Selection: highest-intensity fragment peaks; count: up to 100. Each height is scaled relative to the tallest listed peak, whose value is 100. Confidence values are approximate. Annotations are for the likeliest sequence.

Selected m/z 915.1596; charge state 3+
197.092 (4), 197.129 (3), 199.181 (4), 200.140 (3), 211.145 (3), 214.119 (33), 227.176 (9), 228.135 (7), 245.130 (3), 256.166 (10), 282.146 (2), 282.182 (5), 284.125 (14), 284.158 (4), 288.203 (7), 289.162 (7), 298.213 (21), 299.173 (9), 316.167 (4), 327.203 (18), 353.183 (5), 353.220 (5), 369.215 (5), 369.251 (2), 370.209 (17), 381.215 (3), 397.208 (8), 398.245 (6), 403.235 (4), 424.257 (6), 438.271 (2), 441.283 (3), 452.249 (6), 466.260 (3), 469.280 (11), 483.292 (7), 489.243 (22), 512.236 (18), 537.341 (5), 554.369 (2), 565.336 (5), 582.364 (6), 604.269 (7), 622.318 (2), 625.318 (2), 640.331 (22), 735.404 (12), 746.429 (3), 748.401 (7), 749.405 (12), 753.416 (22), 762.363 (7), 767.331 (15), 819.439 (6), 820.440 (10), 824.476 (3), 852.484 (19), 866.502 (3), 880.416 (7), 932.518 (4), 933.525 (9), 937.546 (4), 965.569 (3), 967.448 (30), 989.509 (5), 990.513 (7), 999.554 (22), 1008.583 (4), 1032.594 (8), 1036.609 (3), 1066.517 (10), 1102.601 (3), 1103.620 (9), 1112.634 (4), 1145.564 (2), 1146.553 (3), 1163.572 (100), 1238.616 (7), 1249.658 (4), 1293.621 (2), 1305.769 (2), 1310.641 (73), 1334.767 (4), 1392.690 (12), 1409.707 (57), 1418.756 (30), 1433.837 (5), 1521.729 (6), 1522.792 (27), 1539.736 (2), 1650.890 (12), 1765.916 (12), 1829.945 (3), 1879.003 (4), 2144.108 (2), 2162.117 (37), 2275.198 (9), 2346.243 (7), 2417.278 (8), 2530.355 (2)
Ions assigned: 289.162 = y2; 489.243 = y4; 604.269 = y5; 767.331 = y6; 880.416 = y7; 967.448 = y8; 1066.517 = y9; 1163.572 = y10; 1310.641 = y11; 1409.707 = y12; 1522.792 = y13; 1650.890 = y14; 1765.916 = y15; 1879.003 = y16; 2162.117 = y19; 2275.198 = y20; 2346.243 = y21; 2417.278 = y22; 2530.355 = y23; 214.119 = b2; 327.203 = b3; 398.245 = b4; 469.280 = b5; 582.364 = b6; 1334.767 = b13; 1433.837 = b14; 1145.564 = y10-H2O; 1146.553 = y10-NH3; 1293.621 = y11-NH3; 1392.690 = y12-NH3; 2144.108 = y19-H2O; 197.092 = b2-NH3; 381.215 = b4-NH3; 452.249 = b5-NH3; 565.336 = b6-NH3; 441.283 = a5; 554.369 = a6; 197.129 = int. PV; 200.140 = int. NL-CO; 211.145 = int. LP; 228.135 = int. NL; 245.130 = int. FP; 256.166 = int. LAA; 282.182 = int. ALP; 284.125 = int. PAD; 284.158 = int. PVS; 299.173 = int. NLA; 353.220 = int. AALP; 369.251 = int. LAAL; 370.209 = int. NLAA; 397.208 = int. LPAD; 512.236 = int. PADID; 640.331 = int. PADIDK
Possible identities:
#1 VNLAALPADIDKIVFPVSIYDAENR (0.99)
PTMs: none
Formula: C125H199N31O38
Monoisotopic mass: 2742.4592 Da
Precursor mass error: -0.8 ppm
Bond coverage: 19 of 24
Residues whose order the peaks leave open: V1-N2, P7-D9, A22-E23, N24-R25

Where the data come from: Source organism: Streptomyces rimosus subsp. rimosus. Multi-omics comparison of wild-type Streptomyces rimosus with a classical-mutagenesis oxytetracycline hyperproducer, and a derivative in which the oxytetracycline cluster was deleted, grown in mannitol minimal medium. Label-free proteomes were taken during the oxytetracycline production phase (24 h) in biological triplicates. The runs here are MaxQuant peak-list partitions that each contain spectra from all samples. Sample conditions: material: cells. The protease here was trypsin. Acquisition was done on Q Exactive HF. Processing: isotope clusters collapsed and converted to charge 1; other peaks left as measured.